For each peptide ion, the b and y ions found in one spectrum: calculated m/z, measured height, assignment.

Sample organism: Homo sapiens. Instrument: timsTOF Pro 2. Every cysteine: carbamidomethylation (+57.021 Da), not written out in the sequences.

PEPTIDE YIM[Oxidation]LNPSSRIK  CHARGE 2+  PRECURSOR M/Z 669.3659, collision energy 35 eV
> (277.155 969) (b2)
> (424.190 759) (b3)
> (537.274 759) (b4)
> (651.317 659) (b5)
> (687.415 999) (y6)
> (801.458 639) (y7)
> (914.542 949) (y8)
> (1061.577 619) (y9)
> (1078.535 829) (b9)

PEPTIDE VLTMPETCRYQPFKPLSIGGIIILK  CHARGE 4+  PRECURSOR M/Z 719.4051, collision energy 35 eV
> (314.207 999) (b3)
> (373.281 573) (y3)
> (562.376 580) (y11^2)
> (713.492 470) (y7)
> (748.484 771) (y14^2)
> (826.576 478) (y8)
> (913.608 764) (y9)
> (924.960 771) (b15^2)
> (981.502 903) (b16^2)
> (1052.111 668) (y18^2)
> (1102.635 933) (y19^2)
> (1123.745 573) (y11)
> (1215.682 595) (y21^2)
> (1251.840 323) (y12)
> (1623.766 375) (b13)

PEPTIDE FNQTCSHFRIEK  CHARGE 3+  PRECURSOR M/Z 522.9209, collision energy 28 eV
> (262.119 457) (b2)
> (389.239 433) (y3)
> (415.238 400) (y6^2)
> (491.225 380) (b4)
> (511.711 790) (b8^2)
> (538.769 423) (y8^2)
> (545.341 490) (y4)
> (589.293 642) (y9^2)
> (646.304 423) (b10^2)
> (653.322 438) (y10^2)
> (692.409 276) (y5)
> (710.344 999) (y11^2)
> (829.468 95) (y6)
> (916.500 366) (y7)
> (1076.531 252) (y8)
> (1177.578 214) (y9)

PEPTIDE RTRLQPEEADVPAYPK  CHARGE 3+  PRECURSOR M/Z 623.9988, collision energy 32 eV
> (244.166 802) (y2)
> (407.229 738) (y3)
> (541.291 770) (b9^2)
> (575.319 522) (y5)
> (598.805 541) (b10^2)
> (608.298 585) (y11^2)
> (648.339 999) (b11^2)
> (674.387 516) (y6)
> (696.865 936) (b12^2)
> (732.384 643) (b13^2)
> (789.414 363) (y7)
> (806.920 496) (y14^2)
> (813.915 808) (b14^2)
> (862.442 547) (b15^2)
> (989.494 57) (y9)

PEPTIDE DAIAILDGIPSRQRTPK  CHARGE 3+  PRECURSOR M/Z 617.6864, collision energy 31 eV
> (300.155 673) (b3)
> (371.193 341) (b4)
> (436.757 28) (y7^2)
> (485.283 338) (y8^2)
> (570.336 251) (y10^2)
> (627.849 273) (y11^2)
> (684.391 372) (y12^2)
> (740.933 475) (y13^2)
> (769.409 434) (b8)
> (776.452 999) (y14^2)
> (804.447 385) (b15^2)
> (832.994 338) (y15^2)
> (868.513 332) (y16^2)

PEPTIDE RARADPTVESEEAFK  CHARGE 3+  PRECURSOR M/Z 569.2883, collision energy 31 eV
> (285.659 685) (b5^2)
> (312.155 679) (y5^2)
> (542.281 758) (b10^2)
> (570.311 627) (b5)
> (606.802 920) (b11^2)
> (671.323 999) (b12^2)
> (706.842 862) (b13^2)
> (1136.547 627) (y10)

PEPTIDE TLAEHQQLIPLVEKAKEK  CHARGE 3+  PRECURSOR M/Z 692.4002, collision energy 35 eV
> (276.155 145) (y2)
> (286.176 162) (b3)
> (404.250 283) (y3)
> (404.701 254) (b7^2)
> (415.219 202) (b4)
> (461.243 198) (b8^2)
> (472.792 267) (y8^2)
> (475.287 398) (y4)
> (517.785 182) (b9^2)
> (521.319 505) (y9^2)
> (603.382 285) (y5)
> (622.854 216) (b11^2)
> (680.336 58) (b6)
> (732.425 107) (y6)
> (736.909 191) (b13^2)
> (808.395 303) (b7)
> (830.991 214) (y14^2)
> (831.493 603) (y7)
> (836.475 262) (b15^2)
> (895.512 280) (y15^2)
> (900.523 116) (b16^2)
> (921.479 296) (b8)
> (931.031 256) (y16^2)
> (944.578 87) (y8)
> (965.044 82) (b17^2)
> (1034.563 554) (b9)
> (1041.630 999) (y9)
> (1267.798 196) (y11)

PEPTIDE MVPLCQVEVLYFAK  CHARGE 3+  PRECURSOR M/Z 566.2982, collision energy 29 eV
> (231.116 701) (b2)
> (365.218 81) (y3)
> (528.282 580) (y4)
> (601.284 395) (b5)
> (641.366 644) (y5)
> (729.342 741) (b6)
> (733.889 894) (y12^2)
> (740.434 830) (y6)
> (869.477 999) (y7)
> (957.453 193) (b8)
> (968.545 89) (y8)
> (1056.522 314) (b9)
> (1096.604 524) (y9)
> (1369.718 975) (y11)

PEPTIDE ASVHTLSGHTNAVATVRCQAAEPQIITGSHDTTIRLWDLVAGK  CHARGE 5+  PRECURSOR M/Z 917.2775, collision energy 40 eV
> (487.324 549) (y5)
> (496.251 307) (b5)
> (585.853 64) (y10^2)
> (588.791 749) (b12^2)
> (609.336 314) (b6)
> (638.326 742) (b13^2)
> (744.414 435) (y13^2)
> (884.971 492) (y16^2)
> (935.495 585) (y17^2)
> (992.037 663) (y18^2)
> (1048.579 457) (y19^2)
> (1067.035 999) (b21^2)
> (1131.556 671) (b22^2)
> (1161.134 942) (y21^2)
> (1244.111 500) (b24^2)
> (1275.644 421) (b13)
> (1300.654 185) (b25^2)

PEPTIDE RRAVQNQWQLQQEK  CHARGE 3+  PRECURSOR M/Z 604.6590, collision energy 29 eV
> (276.155 722) (y2)
> (404.214 508) (y3)
> (427.241 710) (b7^2)
> (520.281 393) (b8^2)
> (532.273 433) (y4)
> (584.310 803) (b9^2)
> (640.852 618) (b10^2)
> (645.357 185) (y5)
> (704.881 312) (b11^2)
> (768.911 999) (b12^2)
> (833.432 502) (b13^2)
> (1087.553 404) (y8)

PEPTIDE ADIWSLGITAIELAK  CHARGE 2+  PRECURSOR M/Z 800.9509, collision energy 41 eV
> (300.155 348) (b3)
> (331.234 651) (y3)
> (460.277 368) (y4)
> (486.235 408) (b4)
> (573.267 283) (b5)
> (573.361 322) (y5)
> (644.398 345) (y6)
> (686.351 214) (b6)
> (743.372 145) (b7)
> (745.445 536) (y7)
> (856.456 168) (b8)
> (858.529 214) (y8)
> (915.551 999) (y9)
> (1028.635 453) (y10)
> (1115.667 404) (y11)
> (1301.746 260) (y12)
> (1414.830 197) (y13)

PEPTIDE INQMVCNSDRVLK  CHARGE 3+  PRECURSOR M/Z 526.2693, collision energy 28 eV
> (228.134 154) (b2)
> (260.197 84) (y2)
> (356.193 71) (b3)
> (359.265 169) (y3)
> (416.238 135) (y7^2)
> (487.233 111) (b4)
> (496.253 322) (y8^2)
> (515.366 303) (y4)
> (545.787 421) (y9^2)
> (586.302 70) (b5)
> (611.308 536) (y10^2)
> (630.393 175) (y5)
> (659.306 104) (b11^2)
> (675.337 490) (y11^2)
> (715.848 116) (b12^2)
> (717.425 89) (y6)
> (732.358 999) (y12^2)
> (831.468 230) (y7)
> (947.407 62) (b8)
> (991.499 165) (y8)
> (1090.567 211) (y9)
> (1221.608 89) (y10)
> (1317.604 85) (b11)

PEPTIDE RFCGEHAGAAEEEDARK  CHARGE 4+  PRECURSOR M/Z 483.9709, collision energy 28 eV
> (245.143 387) (y4^2)
> (374.251 404) (y3)
> (394.169 401) (b6^2)
> (429.687 999) (b7^2)
> (458.198 360) (b8^2)
> (464.207 338) (b3)
> (489.278 216) (y4)
> (493.717 686) (b9^2)
> (521.229 246) (b4)
> (529.235 426) (b10^2)
> (538.254 149) (y10^2)
> (593.757 343) (b11^2)
> (618.321 321) (y5)
> (650.271 648) (b5)
> (658.278 371) (b12^2)
> (747.363 365) (y6)
> (787.330 221) (b6)
> (858.368 293) (b7)
> (876.406 180) (y7)
> (915.389 130) (b8)
> (986.426 69) (b9)
> (1057.463 152) (b10)

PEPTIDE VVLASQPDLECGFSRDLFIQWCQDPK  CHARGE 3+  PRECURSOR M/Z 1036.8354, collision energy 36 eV
> (383.265 642) (b4)
> (470.297 485) (b5)
> (598.356 742) (b6)
> (611.290 364) (y9^2)
> (647.282 428) (y5)
> (887.925 606) (b16^2)
> (944.467 678) (b17^2)
> (1052.562 335) (b10)
> (1074.543 435) (b19^2)
> (1138.573 699) (b20^2)
> (1212.593 335) (b11)
> (1231.612 735) (b21^2)
> (1256.075 528) (y20^2)
> (1334.656 521) (y10)
> (1363.620 999) (y22^2)
> (1399.139 571) (y23^2)
> (1455.681 428) (y24^2)